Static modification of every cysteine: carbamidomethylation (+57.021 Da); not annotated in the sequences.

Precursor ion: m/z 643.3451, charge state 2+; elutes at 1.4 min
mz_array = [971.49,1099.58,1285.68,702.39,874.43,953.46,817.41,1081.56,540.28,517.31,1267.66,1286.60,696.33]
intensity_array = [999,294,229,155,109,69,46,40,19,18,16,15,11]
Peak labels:
y9	971.49
y10	1099.58
prec	1285.68
y6	702.39
y8	874.43
y7	817.41
y4	517.31
Shortlist: {"SVKPGDGQLQTR": 0.99}
Modifications: none
Elemental formula: C53H92N18O19
Theoretical neutral mass: 1284.6786 Da
Error: -2.3 ppm
Intensity explained: 92%
Cleavages seen: 6 of 11
Neutral mass: 1284.676 Da

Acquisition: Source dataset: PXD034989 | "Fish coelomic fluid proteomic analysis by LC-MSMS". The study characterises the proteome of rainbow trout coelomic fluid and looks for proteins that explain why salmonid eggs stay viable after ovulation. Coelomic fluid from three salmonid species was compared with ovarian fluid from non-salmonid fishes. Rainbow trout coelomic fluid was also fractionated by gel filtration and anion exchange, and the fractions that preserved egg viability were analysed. Protease used: trypsin. Instrument = timsTOF Pro.